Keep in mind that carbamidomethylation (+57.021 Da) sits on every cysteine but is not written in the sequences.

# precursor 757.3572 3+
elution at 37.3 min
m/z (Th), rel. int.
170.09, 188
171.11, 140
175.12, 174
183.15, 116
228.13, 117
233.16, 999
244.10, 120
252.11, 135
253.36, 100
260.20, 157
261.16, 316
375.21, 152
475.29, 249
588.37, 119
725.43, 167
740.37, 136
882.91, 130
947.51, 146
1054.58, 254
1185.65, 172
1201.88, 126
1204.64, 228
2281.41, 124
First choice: FINMSDDDFMTDIHISQIK
How sure: 99%
Lower-ranked matches: none
PTMs: none
Elemental formula: C99H152N24O33S2
Theoretical neutral mass: 2269.0395 Da
Mass error: +4.5 ppm
Explained intensity: 62%
Bond coverage: 9 of 18
Neutral mass: 2269.050 Da
Labelled peaks:
* 233.16 = a2
* 261.16 = b2
* 1054.58 = y9
* 475.29 = y4
* 1185.65 = y10
* 725.43 = y6
* 260.20 = y2
* 375.21 = b3
* 882.91 = y15++
* 588.37 = y5
* 228.13 = internal IN

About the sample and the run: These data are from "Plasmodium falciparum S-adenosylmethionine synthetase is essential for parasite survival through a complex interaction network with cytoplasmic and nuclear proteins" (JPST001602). Experimental condition: organism: Plasmodium falciparum; strain: NF54; extract: streptavidin pull-down of biotinylated proteins; method: nanoLC-MS/MS Orbitrap Exploris 480 DDA positive mode. The protease here was trypsin. Peptide fragmentation: HCD.